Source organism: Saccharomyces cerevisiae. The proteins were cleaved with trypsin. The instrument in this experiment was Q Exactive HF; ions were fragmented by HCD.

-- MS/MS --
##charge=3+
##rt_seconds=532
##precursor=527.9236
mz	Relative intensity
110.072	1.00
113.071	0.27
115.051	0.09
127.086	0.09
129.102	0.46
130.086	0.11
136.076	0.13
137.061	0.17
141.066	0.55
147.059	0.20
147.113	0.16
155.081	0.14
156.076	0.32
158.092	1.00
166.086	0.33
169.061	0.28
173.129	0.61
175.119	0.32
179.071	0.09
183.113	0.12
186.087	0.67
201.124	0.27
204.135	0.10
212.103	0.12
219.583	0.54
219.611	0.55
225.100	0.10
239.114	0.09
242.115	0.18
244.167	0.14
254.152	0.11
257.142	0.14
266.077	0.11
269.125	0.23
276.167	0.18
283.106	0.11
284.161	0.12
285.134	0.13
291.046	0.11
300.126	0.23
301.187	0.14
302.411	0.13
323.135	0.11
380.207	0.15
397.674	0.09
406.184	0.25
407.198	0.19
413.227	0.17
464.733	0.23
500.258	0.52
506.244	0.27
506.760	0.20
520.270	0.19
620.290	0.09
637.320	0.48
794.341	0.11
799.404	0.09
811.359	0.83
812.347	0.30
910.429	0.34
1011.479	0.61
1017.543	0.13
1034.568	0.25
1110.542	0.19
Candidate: NANATVTVC[Propionamide]HSHTR (confidence 0.90)
PTMs: propionamide on C9 | Calculated mass: 1580.7478 Da | Error: +0.8 ppm | Share of listed intensity explained: 53% | Bond coverage: 11 of 13 | Taxon: Saccharomyces cerevisiae
Peak assignments:
175.12,y1
276.17,y2
413.23,y3
500.26,y4
637.32,y5
811.36,y6
406.18,y6^2+
910.43,y7
1011.48,y8
506.24,y8^2+
1110.54,y9
186.09,b2
300.13,b3
620.29,y5-NH3
794.34,y6-NH3
397.67,y6-NH3^2+
169.06,b2-NH3
283.11,b3-NH3
158.09,a2
173.13,int TV-CO
183.11,int TV-H2O
201.12,int TV
225.10,int HS
239.11,int HT
110.07,imm H